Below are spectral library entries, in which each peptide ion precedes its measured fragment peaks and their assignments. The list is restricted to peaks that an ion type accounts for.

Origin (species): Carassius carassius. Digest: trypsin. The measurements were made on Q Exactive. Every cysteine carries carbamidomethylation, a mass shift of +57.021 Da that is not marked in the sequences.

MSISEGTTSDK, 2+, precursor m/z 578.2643
* 173.128 [7] "internal SI-CO"
* 191.085 [11] "a2"
* 201.069 [4] "b2-H2O"
* 201.123 [3] "internal SI"
* 219.080 [13] "b2"
* 314.152 [9] "b3-H2O"
* 349.172 [6] "y3"
* 450.220 [8] "y4"
* 608.287 [26] "y6"
* 719.316 [3] "y7-H2O"
* 737.331 [18] "y7"
* 824.362 [100] "y8"
* 919.432 [3] "y9-H2O"
* 937.449 [31] "y9"
* 1024.477 [43] "y10"
Certainty: very strong